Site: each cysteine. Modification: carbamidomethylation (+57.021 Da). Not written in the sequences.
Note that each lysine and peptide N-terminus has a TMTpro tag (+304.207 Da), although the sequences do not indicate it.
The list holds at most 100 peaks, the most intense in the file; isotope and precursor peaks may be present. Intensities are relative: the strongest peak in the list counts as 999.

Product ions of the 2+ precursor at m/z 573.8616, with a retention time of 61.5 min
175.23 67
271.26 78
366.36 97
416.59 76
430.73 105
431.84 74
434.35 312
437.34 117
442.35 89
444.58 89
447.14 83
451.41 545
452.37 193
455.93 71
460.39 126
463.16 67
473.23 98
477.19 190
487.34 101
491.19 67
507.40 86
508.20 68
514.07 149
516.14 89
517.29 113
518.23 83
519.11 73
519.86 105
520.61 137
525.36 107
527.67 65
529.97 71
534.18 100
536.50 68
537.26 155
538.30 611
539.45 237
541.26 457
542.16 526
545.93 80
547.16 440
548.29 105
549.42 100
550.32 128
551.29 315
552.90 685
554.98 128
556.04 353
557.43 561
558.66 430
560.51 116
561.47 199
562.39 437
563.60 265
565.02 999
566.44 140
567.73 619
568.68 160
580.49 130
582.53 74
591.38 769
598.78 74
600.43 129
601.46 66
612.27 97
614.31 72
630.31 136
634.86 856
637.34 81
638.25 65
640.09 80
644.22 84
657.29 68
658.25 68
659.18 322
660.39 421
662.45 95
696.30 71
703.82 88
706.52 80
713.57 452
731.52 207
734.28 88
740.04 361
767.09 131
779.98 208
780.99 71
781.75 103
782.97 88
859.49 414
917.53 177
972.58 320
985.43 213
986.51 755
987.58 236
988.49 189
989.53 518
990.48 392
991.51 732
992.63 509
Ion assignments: y1 +R (175.23); y4 +AQL (487.34); y5 +L (600.43); y6 +I (713.57); b1 +E (434.35); b3 +IL (660.39); b4 +A (731.52); b5 +Q (859.49); b6 +L (972.58); precursor-H2O^2 (565.02); y5 M+1 (601.46)
Possible sequences:
1. EILAQLR (highly likely)
Modified residues: only the fixed ones | Calculated monoisotopic mass: 1145.7093 Da | Precursor error: -0.6 ppm | Cleavages seen: 6 of 6 | From protein: Rho GTPase-activating protein 29 (ARHGAP29, Q52LW3) | Location: 409-415 | Protein's organism: Homo sapiens | Residues the ladder does not order: none

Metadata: Sample origin: Homo sapiens. The digestion used trypsin. Tandem mass spectra were obtained on Orbitrap Fusion Lumos by means of CID fragmentation. Fragment masses are of low resolution, good to about 0.5 m/z.